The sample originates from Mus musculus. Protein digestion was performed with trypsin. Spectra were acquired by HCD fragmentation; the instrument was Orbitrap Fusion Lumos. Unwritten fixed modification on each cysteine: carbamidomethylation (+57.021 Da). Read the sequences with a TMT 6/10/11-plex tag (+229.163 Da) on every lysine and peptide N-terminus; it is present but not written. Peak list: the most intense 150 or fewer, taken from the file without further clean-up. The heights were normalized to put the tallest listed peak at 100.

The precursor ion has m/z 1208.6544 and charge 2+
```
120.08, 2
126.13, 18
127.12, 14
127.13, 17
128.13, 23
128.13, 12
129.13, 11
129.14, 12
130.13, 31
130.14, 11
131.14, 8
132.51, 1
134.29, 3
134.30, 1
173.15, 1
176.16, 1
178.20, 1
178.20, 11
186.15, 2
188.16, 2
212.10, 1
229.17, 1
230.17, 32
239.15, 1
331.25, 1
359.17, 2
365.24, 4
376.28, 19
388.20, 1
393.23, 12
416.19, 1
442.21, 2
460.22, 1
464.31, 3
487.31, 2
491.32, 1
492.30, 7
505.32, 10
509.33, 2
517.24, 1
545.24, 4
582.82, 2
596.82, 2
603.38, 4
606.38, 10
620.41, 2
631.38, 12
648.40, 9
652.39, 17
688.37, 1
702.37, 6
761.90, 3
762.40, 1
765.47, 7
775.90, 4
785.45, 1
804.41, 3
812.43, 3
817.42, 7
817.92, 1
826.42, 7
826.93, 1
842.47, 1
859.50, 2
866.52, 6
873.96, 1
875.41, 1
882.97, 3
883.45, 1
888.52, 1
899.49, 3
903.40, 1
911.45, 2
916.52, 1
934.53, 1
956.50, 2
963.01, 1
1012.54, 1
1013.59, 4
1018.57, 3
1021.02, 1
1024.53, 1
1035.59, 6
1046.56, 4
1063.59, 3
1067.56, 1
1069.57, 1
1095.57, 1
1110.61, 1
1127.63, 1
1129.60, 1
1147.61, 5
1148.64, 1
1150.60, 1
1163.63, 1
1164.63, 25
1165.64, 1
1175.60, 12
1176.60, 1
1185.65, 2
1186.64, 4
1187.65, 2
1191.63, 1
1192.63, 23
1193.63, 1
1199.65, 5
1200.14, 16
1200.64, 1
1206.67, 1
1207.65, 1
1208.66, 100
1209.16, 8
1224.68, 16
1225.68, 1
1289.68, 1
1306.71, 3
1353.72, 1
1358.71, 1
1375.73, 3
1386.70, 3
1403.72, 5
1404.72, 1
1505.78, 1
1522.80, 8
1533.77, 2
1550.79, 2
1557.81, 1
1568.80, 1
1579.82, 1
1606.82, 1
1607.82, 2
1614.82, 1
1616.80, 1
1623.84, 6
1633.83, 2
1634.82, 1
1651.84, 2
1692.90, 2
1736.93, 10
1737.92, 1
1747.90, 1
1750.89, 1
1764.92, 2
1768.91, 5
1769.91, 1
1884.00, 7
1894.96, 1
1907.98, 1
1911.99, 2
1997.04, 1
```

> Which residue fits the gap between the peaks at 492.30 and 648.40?
Gap: 156.10 | Match: arginine (R) | Residue mass: 156.10

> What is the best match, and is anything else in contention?
  YVRPGGGFEPNFTLFEK - 99%

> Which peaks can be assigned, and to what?
120.08 is immonium F, 126.13 is tag reporter, 127.12 is tag reporter, 127.13 is tag reporter, 128.13 is tag reporter, 128.13 is tag reporter, 129.13 is tag reporter, 129.14 is tag reporter, 130.13 is tag reporter, 130.14 is tag reporter, 131.14 is tag reporter, 212.10 is int PN, 230.17 is intact tag, 359.17 is int PNF, 365.24 is a1, 376.28 is y1, 393.23 is b1, 416.19 is int PGGGF, 460.22 is int PNFT, 464.31 is a2, 487.31 is y2-H2O, 492.30 is b2, 505.32 is y2, 545.24 is int PGGGFE, 596.82 is b9^2, 620.41 is a3, 631.38 is b3-NH3, 648.40 is b3, 652.39 is y3, 702.37 is b11^2, 765.47 is y4, 775.90 is b12^2, 785.45 is b5-NH3, 817.42 is b13-H2O^2, 817.92 is b13-H2O^2 iso1, 826.42 is b13^2, 826.93 is b13^2 iso1, 842.47 is b6-NH3, 859.50 is b6, 866.52 is y5, 873.96 is b14-H2O^2, 882.97 is b14^2, 888.52 is a7, 899.49 is b7-NH3, 916.52 is b7, 956.50 is b15^2, 963.01 is y15^2, 1012.54 is y16^2, 1013.59 is y6, 1021.02 is b16^2, 1035.59 is a8, 1046.56 is b8-NH3, 1063.59 is b8, 1110.61 is y7-NH3, 1127.63 is y7, 1164.63 is a9, 1165.64 is a9 iso1, 1175.60 is b9-NH3, 1176.60 is b9-NH3 iso1, 1192.63 is b9, 1193.63 is b9 iso1, 1199.65 is prec-H2O^2, 1200.14 is prec-NH3^2, 1200.64 is prec-NH3^2 iso1, 1206.67 is y8-H2O, 1208.66 is prec^2, 1209.16 is prec^2 iso1, 1224.68 is y8, 1225.68 is y8 iso1, 1289.68 is b10, 1353.72 is y9, 1375.73 is a11, 1386.70 is b11-NH3, 1403.72 is b11, 1404.72 is b11 iso1, 1522.80 is a12, 1533.77 is b12-NH3, 1550.79 is b12, 1557.81 is y11, 1614.82 is y12, 1623.84 is a13, 1633.83 is b13-H2O, 1634.82 is b13-H2O iso1, 1651.84 is b13, 1736.93 is a14, 1737.92 is a14 iso1, 1747.90 is b14-NH3, 1750.89 is y14-H2O, 1764.92 is b14, 1768.91 is y14, 1769.91 is y14 iso1, 1884.00 is a15, 1894.96 is b15-NH3, 1907.98 is y15-NH3, 1911.99 is b15